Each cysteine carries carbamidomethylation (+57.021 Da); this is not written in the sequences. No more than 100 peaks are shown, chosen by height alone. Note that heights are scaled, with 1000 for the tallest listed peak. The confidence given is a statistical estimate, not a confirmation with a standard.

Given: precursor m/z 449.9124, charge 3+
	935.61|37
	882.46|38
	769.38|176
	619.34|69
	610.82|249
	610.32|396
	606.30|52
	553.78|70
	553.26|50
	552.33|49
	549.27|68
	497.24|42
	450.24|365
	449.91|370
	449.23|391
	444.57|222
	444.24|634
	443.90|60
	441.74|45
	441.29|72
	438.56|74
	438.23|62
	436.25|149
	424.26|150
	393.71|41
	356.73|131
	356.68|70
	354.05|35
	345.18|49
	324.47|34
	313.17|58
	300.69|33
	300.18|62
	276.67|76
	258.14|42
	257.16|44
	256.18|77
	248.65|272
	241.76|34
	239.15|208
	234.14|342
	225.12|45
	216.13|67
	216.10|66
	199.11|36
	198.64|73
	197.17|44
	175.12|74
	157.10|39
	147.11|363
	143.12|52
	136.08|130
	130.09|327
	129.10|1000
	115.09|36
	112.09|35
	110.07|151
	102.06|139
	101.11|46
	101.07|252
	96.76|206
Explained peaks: Q immonium (101.07); a1 (101.11); E immonium (102.06); R-NH3 immonium (112.09); y1-H2O (129.10); y1-NH3 (130.09); y1 (147.11); int(SQ) (216.10); y2-H2O (216.13); y4++ (225.12); y2 (234.14); b4-NH3++ (248.65); b4++ (257.16); int(SGL) (258.14); b5-NH3++ (313.17); y3-NH3 (345.18); b6-NH3++ (356.68); b7++ (393.71); b8-NH3++ (441.74); parent-H2O+++ (443.90); parent-NH3+++ (444.24); parent-NH3+++ 13C (444.57); parent+++ (449.91); parent+++ 13C (450.24); y10++ (553.78); y11++ (610.32); y11++ 13C (610.82); y6 (619.34); b7-NH3 (769.38); b8-NH3 (882.46)
Proposed sequence: KLRDESGLSQSK
How sure: 0.99
Modified residues: none
Calculated monoisotopic mass: 1346.7154 Da
Precursor mass error: -0.0 ppm
Cleavages seen: 8 of 11
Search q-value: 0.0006

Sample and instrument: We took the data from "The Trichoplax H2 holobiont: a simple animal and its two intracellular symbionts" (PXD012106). Taxon: Trichoplax sp. H2. Experimental condition: material: whole animals. Proteolysis was carried out with trypsin. The fragmentation method was HCD, and the measurements were made on Q Exactive.